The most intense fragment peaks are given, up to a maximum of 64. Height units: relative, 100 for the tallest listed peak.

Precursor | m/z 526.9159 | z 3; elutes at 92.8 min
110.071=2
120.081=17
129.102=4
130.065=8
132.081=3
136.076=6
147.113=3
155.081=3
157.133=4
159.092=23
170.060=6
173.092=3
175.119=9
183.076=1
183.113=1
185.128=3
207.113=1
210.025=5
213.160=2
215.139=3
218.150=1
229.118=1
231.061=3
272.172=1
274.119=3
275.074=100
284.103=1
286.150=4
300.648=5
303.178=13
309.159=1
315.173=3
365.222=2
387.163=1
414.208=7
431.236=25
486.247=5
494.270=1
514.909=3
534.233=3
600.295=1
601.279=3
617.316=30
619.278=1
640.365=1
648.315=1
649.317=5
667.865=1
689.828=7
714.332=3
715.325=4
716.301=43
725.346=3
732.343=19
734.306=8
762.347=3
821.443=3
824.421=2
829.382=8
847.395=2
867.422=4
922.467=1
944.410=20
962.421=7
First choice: EAFRDDLDWQQR, probability 0.99
Mods: none
Matched intensity: 57%
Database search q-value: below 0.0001
Source protein: NAD-specific glutamate dehydrogenase (gdhB, Q9HZE0)
Precursor neutral mass: 1577.726 Da
Peak annotations: {"y1+": 175.119, "y2+": 303.178, "y3+": 431.236, "y4+": 617.316, "y4++": 309.159, "y5+": 732.343, "y10++": 689.828, "y11++": 725.346, "b5+": 619.278, "b6+": 734.306, "b7+": 847.395, "b8+": 962.421, "y2-NH3+": 286.150, "y3-NH3+": 414.208, "y4-NH3++": 300.648, "y5-H2O+": 714.332, "b2-H2O+": 183.076, "b4-H2O+": 486.247, "b6-H2O+": 716.301, "b7-H2O+": 829.382, "b8-H2O+": 944.410, "a2+": 173.092, "int. DL": 229.118, "int. DD": 231.061, "int. RDD": 387.163, "int. FRDD": 534.233, "immonium F": 120.081, "immonium W": 159.092}

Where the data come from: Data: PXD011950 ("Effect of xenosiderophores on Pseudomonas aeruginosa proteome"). Sample: Pseudomonas aeruginosa PAO1. Conditions of this sample: strain: PAO1; material: cell lysate; medium: iron-starvation medium. Proteolysis was carried out with trypsin. Spectrometer: Q Exactive.